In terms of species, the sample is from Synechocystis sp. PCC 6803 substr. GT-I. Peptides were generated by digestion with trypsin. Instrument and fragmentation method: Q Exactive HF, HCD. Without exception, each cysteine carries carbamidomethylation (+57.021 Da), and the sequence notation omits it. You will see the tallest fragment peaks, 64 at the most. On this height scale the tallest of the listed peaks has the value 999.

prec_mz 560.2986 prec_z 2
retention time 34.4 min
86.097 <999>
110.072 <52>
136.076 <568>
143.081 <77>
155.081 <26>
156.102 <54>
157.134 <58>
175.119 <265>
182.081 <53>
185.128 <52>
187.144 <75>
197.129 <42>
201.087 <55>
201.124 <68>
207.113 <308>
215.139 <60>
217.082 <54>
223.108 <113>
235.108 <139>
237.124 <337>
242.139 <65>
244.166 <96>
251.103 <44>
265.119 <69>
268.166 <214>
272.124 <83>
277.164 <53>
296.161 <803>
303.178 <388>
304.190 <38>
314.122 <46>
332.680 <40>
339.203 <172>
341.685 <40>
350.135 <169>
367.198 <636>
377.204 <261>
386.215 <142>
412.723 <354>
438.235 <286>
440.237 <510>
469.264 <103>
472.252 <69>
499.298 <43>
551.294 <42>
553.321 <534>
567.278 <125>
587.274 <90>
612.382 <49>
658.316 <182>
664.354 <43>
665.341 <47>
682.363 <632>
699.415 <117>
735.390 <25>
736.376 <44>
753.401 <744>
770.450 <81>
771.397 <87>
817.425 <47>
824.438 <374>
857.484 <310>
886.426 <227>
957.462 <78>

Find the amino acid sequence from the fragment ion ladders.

Given a precursor m/z of 560.2986 and a charge of 2+, the neutral mass equals 1118.583 Da.

y ions, from the C-terminus, starting at water plus a proton (19.018):
y1 175.119: +156.101 = R
y2 303.178: +128.059 = Q
y3 440.237: +137.059 = H
y4 553.321: +113.084 = L/I
y5 682.363: +129.042 = E
y6 753.401: +71.038 = A
y7 824.438: +71.037 = A
What remains between the final y ion and the whole peptide (MH+)? 295.15 = an unread stretch

The b series is read from the N-terminus and starts from a proton (1.007):
b 296.161: +295.154 = an unread stretch
b 367.198: +71.037 = A
b 438.235: +71.037 = A
b 567.278: +129.043 = E
b 817.425: +250.147 = a gap consistent with H + L/I
Spacing between the final b ion and MH+ minus water: 284.15 = a gap consistent with Q + R

These singly charged ions give only part of the sequence: <295.154>AAELHQR. L = Leu or Ile.

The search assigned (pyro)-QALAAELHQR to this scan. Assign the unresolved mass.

295.154 = (pyro)-QAL (calculated 295.153)
Its calculated mass is 1118.583 Da, and the precursor gives 1118.583.

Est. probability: 0.99
Explained peaks:
86.097  L/I immonium
110.072  H immonium
143.081  int(AA)
155.081  a2
157.134  int(AL-CO)
175.119  y1
185.128  int(AL)
201.087  int(AE)
268.166  a3
272.124  int(AAE)
296.161  b3
303.178  y2
332.680  y5-H2O^2
339.203  a4
341.685  y5^2
367.198  b4
377.204  y6^2
412.723  y7^2
438.235  b5
440.237  y3
469.264  y8^2
551.294  precursor-H2O^2
553.321  y4
567.278  b6
664.354  y5-H2O
665.341  y5-NH3
682.363  y5
735.390  y6-H2O
736.376  y6-NH3
753.401  y6
817.425  b8
824.438  y7